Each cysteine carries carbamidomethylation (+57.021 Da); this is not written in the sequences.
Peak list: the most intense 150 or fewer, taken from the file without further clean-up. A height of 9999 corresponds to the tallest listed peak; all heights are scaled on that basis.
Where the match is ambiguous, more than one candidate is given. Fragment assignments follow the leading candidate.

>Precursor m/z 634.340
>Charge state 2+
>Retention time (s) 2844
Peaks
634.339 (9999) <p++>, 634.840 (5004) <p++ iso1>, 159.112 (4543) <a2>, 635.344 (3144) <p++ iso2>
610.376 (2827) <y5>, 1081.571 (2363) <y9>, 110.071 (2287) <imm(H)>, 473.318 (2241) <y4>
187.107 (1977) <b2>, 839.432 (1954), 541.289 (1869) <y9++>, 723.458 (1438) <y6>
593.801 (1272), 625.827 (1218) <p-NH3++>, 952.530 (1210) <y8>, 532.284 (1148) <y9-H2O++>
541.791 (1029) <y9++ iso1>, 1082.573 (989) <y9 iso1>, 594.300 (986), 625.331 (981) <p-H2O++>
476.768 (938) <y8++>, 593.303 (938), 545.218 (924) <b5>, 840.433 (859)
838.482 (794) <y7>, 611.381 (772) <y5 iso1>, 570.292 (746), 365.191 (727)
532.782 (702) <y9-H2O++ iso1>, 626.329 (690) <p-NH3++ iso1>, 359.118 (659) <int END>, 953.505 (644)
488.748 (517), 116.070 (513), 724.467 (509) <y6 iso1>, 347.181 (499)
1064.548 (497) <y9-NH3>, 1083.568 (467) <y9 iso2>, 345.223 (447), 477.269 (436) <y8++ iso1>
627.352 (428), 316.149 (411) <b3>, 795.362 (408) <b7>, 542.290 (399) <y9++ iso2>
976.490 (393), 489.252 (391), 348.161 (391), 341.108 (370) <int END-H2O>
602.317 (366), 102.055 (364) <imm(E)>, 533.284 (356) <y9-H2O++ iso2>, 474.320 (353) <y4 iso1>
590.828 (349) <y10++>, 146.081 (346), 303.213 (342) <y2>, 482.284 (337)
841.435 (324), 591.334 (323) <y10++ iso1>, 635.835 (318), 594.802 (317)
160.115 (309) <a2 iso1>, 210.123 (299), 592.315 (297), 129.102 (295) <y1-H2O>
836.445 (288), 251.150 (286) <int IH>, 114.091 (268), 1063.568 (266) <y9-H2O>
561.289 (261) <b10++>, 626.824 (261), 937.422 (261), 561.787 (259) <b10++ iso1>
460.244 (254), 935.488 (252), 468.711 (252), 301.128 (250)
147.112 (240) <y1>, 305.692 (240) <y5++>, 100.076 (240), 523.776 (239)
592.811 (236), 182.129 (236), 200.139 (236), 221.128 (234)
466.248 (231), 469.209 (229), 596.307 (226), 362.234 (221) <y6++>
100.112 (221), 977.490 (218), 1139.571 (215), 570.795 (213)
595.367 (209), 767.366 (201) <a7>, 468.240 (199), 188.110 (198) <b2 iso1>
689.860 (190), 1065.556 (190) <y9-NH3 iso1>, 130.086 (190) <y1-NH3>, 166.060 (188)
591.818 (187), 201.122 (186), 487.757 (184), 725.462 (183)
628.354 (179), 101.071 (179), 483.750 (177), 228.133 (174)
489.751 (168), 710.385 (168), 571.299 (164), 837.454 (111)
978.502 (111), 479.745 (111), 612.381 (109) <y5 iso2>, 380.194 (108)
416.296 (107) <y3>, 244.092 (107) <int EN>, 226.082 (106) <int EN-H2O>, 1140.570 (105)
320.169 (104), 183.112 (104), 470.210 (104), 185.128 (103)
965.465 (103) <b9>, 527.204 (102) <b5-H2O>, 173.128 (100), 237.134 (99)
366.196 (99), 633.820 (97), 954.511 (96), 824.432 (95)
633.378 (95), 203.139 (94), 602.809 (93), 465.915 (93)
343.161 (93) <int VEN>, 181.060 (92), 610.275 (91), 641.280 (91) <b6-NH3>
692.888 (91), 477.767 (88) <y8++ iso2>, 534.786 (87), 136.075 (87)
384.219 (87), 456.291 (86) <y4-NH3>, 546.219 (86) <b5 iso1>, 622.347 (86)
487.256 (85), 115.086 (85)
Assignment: SVENDIHGLRK
Estimated confidence: 0.99
Modified residues: none
Elemental formula: C53H90N18O18
Explained intensity: 71%
Species: Homo sapiens
Precursor neutral mass: 1266.665 Da
Residues whose order the peaks leave open: none

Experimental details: The sample was taken from Homo sapiens. Recorded for this sample: material: cultured cells; method: SILAC triplex (light, medium, heavy), Q Exactive HCD DDA; mixed cell types: embryonic stem cells, embryonic stem cell-derived MSC, bone marrow-derived MSC; extract: chromatin-bound protein fraction; fraction: 8. Note that fragmentation was by HCD.